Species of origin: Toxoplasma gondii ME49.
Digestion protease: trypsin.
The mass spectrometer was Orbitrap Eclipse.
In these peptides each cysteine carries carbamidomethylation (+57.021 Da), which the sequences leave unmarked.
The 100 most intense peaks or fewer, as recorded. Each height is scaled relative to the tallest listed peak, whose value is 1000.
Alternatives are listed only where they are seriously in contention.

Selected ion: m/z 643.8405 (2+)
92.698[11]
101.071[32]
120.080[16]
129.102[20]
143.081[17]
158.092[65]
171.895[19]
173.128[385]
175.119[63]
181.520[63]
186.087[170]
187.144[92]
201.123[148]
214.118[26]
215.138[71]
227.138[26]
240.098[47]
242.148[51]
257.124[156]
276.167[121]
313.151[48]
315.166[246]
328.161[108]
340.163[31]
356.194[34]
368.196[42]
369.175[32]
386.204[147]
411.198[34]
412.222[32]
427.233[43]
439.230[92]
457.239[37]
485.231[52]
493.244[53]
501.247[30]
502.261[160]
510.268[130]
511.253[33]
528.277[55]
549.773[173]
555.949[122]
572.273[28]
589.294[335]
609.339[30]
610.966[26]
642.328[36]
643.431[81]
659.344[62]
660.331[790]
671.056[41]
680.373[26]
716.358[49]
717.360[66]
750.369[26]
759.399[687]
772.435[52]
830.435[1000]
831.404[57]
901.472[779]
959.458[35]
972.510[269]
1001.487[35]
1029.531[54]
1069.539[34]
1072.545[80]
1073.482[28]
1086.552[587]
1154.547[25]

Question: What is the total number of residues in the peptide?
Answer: A total of 13 residues.

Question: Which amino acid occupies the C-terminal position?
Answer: The residue is arginine (R).

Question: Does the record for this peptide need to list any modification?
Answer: No, none.

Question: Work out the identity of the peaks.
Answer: 175.119 = y1 +R, 276.167 = y2 +T, 502.261 = y4 +PE, 589.294 = y5 +S, 660.331 = y6 +A, 759.399 = y7 +V, 830.435 = y8 +A, 901.472 = y9 +A, 972.510 = y10 +A, 1086.552 = y11 +N, 201.123 = b2 +TV, 315.166 = b3 +N, 386.204 = b4 +A, 457.239 = b5 +A, 528.277 = b6 +A, 158.092 = y1-NH3, 485.231 = y4-NH3, 572.273 = y5-NH3, 368.196 = b4-H2O, 369.175 = b4-NH3, 439.230 = b5-H2O, 510.268 = b6-H2O, 511.253 = b6-NH3, 609.339 = b7-H2O, 680.373 = b8-H2O, 173.128 = a2, 143.081 = internal AA, 186.087 = internal NA, 214.118 = internal VN, 242.148 = internal AAV, 257.124 = internal NAA, 328.161 = internal NAAA, 356.194 = internal VNAA

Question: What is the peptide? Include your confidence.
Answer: TVNAAAVASPETR, probability 0.99

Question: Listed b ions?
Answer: b2, b3, b4, b5 and b6.

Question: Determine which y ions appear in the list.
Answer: y1, y2, y4, y5, y6, y7, y8, y9, y10 and y11.

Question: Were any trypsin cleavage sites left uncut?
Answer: Count: 0.